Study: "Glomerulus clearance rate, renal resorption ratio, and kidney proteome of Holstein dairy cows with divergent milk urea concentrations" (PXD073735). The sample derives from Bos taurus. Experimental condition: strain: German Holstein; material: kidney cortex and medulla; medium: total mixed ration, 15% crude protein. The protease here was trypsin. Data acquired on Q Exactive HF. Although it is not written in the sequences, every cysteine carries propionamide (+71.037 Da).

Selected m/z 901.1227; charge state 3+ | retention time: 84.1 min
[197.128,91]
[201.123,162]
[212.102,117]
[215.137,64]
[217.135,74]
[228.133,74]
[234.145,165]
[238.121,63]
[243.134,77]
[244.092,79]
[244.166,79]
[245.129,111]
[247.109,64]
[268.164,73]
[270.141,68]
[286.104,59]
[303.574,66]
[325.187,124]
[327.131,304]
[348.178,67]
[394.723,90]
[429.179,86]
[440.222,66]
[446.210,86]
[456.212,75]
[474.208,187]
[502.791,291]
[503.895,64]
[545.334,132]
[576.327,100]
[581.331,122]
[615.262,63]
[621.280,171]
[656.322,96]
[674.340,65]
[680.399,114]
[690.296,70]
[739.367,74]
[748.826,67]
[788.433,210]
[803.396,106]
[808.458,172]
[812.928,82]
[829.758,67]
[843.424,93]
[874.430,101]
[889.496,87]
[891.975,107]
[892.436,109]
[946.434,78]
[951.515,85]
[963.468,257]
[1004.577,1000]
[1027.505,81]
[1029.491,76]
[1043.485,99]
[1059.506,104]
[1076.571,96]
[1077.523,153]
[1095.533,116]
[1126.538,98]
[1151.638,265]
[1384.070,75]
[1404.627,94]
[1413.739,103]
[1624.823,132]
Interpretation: SGSLEFSIAGQPNDFFPVQVSFISK
Confidence: 90%
Chemical formula: C125H185N29O38; Backbone bonds with an ion: 10 of 24; Protein match: Coatomer subunit delta (ARCN1, P53619); Position in protein: 451-475
Labelled peaks: 1004.58 (y9), 327.13 (internal PND), 502.79 (y9²⁺), 1151.64 (y10), 808.46 (y7), 621.28 (b6), 234.15 (y2), 201.12 (internal SL), 1077.52 (b11), 1624.82 (y14), 325.19 (internal PVQ), 581.33 (y5), 212.10 (internal PN), 680.40 (y6), 245.13 (internal FP), 892.44 (b9), 803.40 (b8-H2O), 1059.51 (b11-H2O), 1413.74 (y12), 874.43 (b9-H2O), 576.33 (y10²⁺), 197.13 (internal PV), 812.93 (y14²⁺), 243.13 (internal LE), 456.21 (b5-H2O), 217.14 (internal FP-CO), 228.13 (internal VQ), 215.14 (internal LE-CO)